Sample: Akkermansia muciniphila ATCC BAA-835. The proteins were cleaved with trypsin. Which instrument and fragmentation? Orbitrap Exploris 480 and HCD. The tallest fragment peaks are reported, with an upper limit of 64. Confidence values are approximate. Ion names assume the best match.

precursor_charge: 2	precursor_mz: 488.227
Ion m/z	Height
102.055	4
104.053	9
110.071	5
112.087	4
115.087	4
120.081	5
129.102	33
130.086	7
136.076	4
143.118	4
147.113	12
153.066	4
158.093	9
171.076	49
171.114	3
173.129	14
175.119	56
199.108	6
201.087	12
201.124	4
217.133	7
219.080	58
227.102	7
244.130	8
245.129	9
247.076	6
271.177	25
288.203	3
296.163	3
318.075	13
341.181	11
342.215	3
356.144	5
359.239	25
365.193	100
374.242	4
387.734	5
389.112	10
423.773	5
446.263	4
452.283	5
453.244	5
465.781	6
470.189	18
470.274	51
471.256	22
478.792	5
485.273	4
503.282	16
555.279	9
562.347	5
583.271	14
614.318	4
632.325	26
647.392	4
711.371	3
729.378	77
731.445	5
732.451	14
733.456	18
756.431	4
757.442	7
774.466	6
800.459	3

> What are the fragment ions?
102.06 = imm. E; 104.05 = imm. M; 129.10 = y1-H2O+; 130.09 = y1-NH3+; 147.11 = y1+; 219.08 = a2+; 247.08 = b2+; 356.14 = internal PEE; 365.19 = y6++; 374.24 = y3+; 470.19 = internal PEEN; 485.27 = y4-H2O+; 503.28 = y4+; 583.27 = internal PEENI; 614.32 = y5-H2O+; 632.33 = y5+; 711.37 = y6-H2O+; 729.38 = y6+

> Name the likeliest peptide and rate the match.
DMPEENIK (confidence 99%)

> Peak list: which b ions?
b2.

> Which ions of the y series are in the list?
y1, y3, y4, y5 and y6.